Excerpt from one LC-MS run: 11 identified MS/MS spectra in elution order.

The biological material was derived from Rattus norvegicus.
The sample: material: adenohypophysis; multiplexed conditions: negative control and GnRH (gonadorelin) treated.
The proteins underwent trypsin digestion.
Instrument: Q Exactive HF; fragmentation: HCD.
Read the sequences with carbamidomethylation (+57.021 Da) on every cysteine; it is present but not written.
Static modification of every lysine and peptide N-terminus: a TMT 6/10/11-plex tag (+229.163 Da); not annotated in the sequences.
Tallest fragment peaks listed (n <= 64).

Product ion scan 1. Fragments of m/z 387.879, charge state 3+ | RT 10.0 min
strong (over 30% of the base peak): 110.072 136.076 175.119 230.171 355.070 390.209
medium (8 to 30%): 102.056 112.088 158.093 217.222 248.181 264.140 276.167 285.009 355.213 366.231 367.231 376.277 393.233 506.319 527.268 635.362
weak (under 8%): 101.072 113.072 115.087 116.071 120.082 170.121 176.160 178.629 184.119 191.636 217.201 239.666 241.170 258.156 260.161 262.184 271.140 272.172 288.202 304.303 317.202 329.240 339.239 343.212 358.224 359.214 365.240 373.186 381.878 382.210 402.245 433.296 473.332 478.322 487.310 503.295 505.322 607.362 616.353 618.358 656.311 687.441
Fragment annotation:
175.12 y1
276.17 y2
390.21 y3
527.27 y4
264.14 y4²⁺
656.31 y5
393.23 b1
506.32 b2
635.36 b3
158.09 y1-NH3
258.16 y2-H2O
373.19 y3-NH3
365.24 a1
478.32 a2
607.36 a3
381.88 p-H2O³⁺
102.06 imm E
110.07 imm H
112.09 imm R-NH3
136.08 imm Y
230.17 tag ion
382.21 p-H2O³⁺ M+1
Rank 1: YIEHNTR
Posterior probability: 0.99
Could also be: none
Monoisotopic mass: 1160.6141 Da

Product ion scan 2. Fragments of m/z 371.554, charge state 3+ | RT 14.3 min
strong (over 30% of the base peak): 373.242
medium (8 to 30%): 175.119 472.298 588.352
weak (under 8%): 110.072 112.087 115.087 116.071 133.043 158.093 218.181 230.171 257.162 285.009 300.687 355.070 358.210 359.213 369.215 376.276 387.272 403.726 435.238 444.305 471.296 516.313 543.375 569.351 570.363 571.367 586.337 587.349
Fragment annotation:
175.12 y1
444.31 b2
158.09 y1-NH3
110.07 imm H
112.09 imm R-NH3
230.17 tag ion
Rank 1: TLPM(ox)HLR
Posterior probability: 0.90
Could also be: none
Monoisotopic mass: 1111.6375 Da

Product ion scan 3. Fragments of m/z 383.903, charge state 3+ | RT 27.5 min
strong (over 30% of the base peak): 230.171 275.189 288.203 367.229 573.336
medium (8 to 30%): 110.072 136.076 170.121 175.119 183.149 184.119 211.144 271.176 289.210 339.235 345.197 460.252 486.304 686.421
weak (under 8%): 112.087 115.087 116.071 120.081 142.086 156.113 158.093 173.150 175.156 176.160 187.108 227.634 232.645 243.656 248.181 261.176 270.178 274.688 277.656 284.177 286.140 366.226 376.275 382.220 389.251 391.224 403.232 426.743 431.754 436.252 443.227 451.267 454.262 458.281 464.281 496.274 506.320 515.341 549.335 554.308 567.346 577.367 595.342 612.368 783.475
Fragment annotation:
175.12 y1
288.20 y2
403.23 y3
460.25 y4
573.34 y5
686.42 y6
783.48 y7
367.23 b1
184.12 b1²⁺
464.28 b2
232.65 b2²⁺
577.37 b3
431.75 b6²⁺
158.09 y1-NH3
271.18 y2-NH3
443.23 y4-NH3
339.24 a1
183.15 internal PL-CO
211.14 internal PL
286.14 internal LGD
496.27 internal PLLGD
110.07 imm H
112.09 imm R-NH3
230.17 tag ion
Rank 1: HPLLGDLR
Posterior probability: 0.90
Could also be: HPLIGDIR, 0.10
Monoisotopic mass: 1148.6869 Da

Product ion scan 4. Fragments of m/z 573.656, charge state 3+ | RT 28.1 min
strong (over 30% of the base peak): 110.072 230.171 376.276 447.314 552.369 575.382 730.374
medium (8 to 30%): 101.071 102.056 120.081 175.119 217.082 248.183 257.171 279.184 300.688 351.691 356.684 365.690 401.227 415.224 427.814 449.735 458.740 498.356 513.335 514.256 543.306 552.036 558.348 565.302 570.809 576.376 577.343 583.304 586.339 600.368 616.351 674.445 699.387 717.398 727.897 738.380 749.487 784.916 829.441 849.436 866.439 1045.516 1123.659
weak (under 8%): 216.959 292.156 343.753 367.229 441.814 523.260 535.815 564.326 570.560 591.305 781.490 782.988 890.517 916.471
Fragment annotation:
376.28 y1
447.31 y2
674.45 y4
890.52 y6
367.23 b1
583.30 b3
292.16 b3²⁺
730.37 b4
365.69 b4²⁺
829.44 b5
415.22 b5²⁺
916.47 b6
458.74 b6²⁺
1045.52 b7
523.26 b7²⁺
558.35 y3-NH3
356.68 b4-H2O²⁺
449.74 b6-H2O²⁺
514.26 b7-H2O²⁺
217.08 internal ES
101.07 imm Q
102.06 imm E
110.07 imm H
120.08 imm F
230.17 tag ion
Rank 1: HESFVSEVQAK
Posterior probability: 0.99
Could also be: none
Monoisotopic mass: 1717.9405 Da | Source protein: Spectrin alpha chain, erythrocytic 1 (Spta1, D4A678) | Residues: 92-102
Probable co-eluting peptide: ISADTHQFSVTER (3+, m/z 573.97): y1 175.12, b4 616.35, b5 717.40, y6 738.38, y7 866.44

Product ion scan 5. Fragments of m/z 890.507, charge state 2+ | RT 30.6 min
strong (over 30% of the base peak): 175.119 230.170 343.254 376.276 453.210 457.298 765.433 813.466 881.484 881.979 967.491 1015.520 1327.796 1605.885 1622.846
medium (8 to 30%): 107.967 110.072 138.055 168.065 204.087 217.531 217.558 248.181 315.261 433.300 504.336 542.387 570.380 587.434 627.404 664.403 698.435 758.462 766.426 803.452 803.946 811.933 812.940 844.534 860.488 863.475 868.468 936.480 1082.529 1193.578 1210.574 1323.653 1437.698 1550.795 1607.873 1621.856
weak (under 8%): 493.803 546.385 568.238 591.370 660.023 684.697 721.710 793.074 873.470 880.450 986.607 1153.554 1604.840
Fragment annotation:
175.12 y1
453.21 y3
568.24 y4
936.48 y8
1193.58 y10
587.43 b1
844.53 b3
986.61 b5
493.80 b5²⁺
1327.80 b8
664.40 b8²⁺
1605.89 b10
803.45 b10²⁺
881.48 p-H2O²⁺
881.98 p-NH3²⁺
230.17 tag ion
Rank 1: KQEAAILDYDR
Posterior probability: 0.99
Could also be: none
Monoisotopic mass: 1778.9932 Da
Probable co-eluting peptide: LNLGADSDSSSQK (2+, m/z 890.48): y1 376.28, b2 457.30, y2 504.34, b3 570.38, y3 591.37, b4 627.40, y5 765.43, b6 813.47, y7 967.49, b8 1015.52, y9 1153.55, y10 1210.57, y11 1323.65, y12 1437.70

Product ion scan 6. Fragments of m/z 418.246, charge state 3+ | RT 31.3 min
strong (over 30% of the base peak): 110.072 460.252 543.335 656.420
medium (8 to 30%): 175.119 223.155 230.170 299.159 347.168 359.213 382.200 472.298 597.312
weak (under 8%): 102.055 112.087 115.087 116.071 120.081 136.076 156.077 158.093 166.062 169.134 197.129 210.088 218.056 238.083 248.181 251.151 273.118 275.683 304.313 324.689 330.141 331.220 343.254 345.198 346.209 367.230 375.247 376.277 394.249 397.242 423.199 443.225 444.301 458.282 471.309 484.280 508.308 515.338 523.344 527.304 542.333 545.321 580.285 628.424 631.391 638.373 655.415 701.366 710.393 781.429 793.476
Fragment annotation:
175.12 y1
347.17 y3
460.25 y4
597.31 y5
299.16 y5²⁺
710.39 y6
781.43 y7
359.21 b1
472.30 b2
543.34 b3
656.42 b4
793.48 b5
397.24 b5²⁺
158.09 y1-NH3
273.12 y2-NH3
330.14 y3-NH3
443.23 y4-NH3
580.29 y5-NH3
331.22 a1
444.30 a2
515.34 a3
628.42 a4
223.16 internal IH-CO
251.15 internal IH
423.20 internal HIGD
102.06 imm E
110.07 imm H
112.09 imm R-NH3
230.17 tag ion
Rank 1: EIAIHIGDR
Posterior probability: 0.99
Could also be: none
Monoisotopic mass: 1251.7138 Da | Source protein: Cytoskeleton-associated protein 5 (Ckap5, A0A8I6ALB1) | Residues: 1370-1378

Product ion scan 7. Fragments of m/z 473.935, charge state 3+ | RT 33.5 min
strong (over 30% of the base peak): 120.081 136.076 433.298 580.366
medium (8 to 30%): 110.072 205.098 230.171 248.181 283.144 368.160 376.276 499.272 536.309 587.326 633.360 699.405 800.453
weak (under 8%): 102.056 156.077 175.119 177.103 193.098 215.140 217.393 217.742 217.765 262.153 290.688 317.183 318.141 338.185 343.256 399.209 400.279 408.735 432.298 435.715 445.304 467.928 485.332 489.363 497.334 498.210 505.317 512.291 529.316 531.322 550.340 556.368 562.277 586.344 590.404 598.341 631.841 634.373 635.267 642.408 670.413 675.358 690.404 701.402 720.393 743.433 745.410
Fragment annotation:
376.28 y1
536.31 y2
633.36 y3
317.18 y3²⁺
720.39 y4
587.33 b3
467.93 p-H2O³⁺
102.06 imm E
230.17 tag ion
Rank 1: EDLISPCK
Posterior probability: 0.90
Could also be: none
Monoisotopic mass: 1418.7845 Da | Source protein: Rho-associated protein kinase (Rock1, D4A5S0) | Residues: 1277-1284

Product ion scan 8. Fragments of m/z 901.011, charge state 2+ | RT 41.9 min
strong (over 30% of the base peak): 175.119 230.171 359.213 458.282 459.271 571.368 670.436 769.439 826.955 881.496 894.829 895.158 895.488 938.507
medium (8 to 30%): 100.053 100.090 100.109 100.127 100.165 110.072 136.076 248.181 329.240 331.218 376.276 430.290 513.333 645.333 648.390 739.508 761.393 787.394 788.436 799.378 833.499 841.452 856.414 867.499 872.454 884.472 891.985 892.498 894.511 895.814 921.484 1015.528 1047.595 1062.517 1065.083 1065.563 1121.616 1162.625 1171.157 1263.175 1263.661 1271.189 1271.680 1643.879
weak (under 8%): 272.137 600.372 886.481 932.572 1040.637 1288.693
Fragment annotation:
376.28 y1
513.33 y2
739.51 y4
1040.64 y7
329.24 b1
458.28 b2
761.39 b5
1062.52 b8
1288.69 b10
430.29 a2
892.50 p-NH3²⁺
110.07 imm H
230.17 tag ion
Rank 1: VESTDVSDLLHK
Posterior probability: 0.90
Could also be: none
Monoisotopic mass: 1800.0035 Da | Source protein: Proteasome subunit beta type-8 (Psmb8, P28064) | Residues: 259-270

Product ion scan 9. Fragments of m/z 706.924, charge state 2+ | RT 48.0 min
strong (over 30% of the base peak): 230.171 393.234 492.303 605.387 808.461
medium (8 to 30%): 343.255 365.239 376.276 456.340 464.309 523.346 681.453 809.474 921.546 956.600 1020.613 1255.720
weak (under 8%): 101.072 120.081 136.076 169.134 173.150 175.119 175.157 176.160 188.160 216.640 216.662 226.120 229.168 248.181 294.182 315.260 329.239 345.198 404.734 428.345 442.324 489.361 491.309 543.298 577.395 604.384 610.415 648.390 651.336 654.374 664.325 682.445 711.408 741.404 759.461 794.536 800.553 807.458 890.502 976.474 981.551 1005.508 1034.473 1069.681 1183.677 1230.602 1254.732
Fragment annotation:
376.28 y1
523.35 y2
711.41 y4
808.46 y5
404.73 y5²⁺
921.55 y6
1020.61 y7
393.23 b1
492.30 b2
605.39 b3
759.46 b5
890.50 b6
365.24 a1
464.31 a2
577.40 a3
120.08 imm F
136.08 imm Y
230.17 tag ion
Rank 1: YVIPGMFK
Posterior probability: 0.99
Could also be: none
Monoisotopic mass: 1411.8303 Da | Source protein: Cytoplasmic aconitate hydratase (Aco1, Q63270) | Residues: 603-610

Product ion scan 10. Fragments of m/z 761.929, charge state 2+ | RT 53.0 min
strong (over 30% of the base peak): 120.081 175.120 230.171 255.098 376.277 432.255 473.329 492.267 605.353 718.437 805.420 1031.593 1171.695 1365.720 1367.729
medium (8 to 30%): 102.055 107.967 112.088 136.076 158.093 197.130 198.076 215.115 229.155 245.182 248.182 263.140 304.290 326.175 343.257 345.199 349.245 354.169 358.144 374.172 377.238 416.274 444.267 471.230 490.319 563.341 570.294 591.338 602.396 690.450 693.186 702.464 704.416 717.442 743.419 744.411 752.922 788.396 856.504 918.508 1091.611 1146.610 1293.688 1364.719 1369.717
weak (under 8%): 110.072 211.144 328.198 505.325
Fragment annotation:
175.12 y1
432.26 y4
805.42 y7
918.51 y8
1031.59 y9
1146.61 y10
377.24 b1
492.27 b2
605.35 b3
718.44 b4
1091.61 b7
158.09 y1-NH3
215.12 y2-NH3
328.20 y3-NH3
788.40 y7-NH3
349.25 a1
752.92 p-H2O²⁺
211.14 internal IP
374.17 internal PFE
102.06 imm E
112.09 imm R-NH3
120.08 imm F
230.17 tag ion
Rank 1: FDLIPFESLGR
Posterior probability: 0.99
Could also be: none
Monoisotopic mass: 1521.8394 Da | Source protein: WWC family member 3 (Wwc3, M0R8P6) | Residues: 703-713

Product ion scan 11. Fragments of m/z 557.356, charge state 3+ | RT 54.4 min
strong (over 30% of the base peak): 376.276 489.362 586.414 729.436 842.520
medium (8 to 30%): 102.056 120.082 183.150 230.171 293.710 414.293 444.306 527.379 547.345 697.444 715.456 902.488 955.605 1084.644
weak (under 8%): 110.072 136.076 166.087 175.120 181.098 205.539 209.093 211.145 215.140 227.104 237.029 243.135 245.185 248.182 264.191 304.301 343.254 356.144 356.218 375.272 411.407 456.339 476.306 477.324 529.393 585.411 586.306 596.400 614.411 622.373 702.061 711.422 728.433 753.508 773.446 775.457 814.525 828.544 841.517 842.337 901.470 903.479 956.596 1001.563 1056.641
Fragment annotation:
376.28 y1
489.36 y2
245.19 y2²⁺
586.41 y3
293.71 y3²⁺
715.46 y4
828.54 y5
1056.64 y7
343.25 b1
414.29 b2
527.38 b3
614.41 b4
729.44 b5
842.52 b6
955.61 b7
1084.64 b8
697.44 y4-H2O
596.40 b4-H2O
711.42 b5-H2O
814.53 a6
183.15 internal PL-CO
209.09 internal EP-H2O
211.15 internal PL
215.14 internal LE-CO
227.10 internal EP
243.14 internal LE
356.22 internal LLE
102.06 imm E
230.17 tag ion
Rank 1: LALSDLLEPLK
Posterior probability: 0.99
Could also be: none
Monoisotopic mass: 1669.0432 Da | Source protein: UTP14A small subunit processome component (Utp14a, A0A8I6AJ81) | Residues: 120-130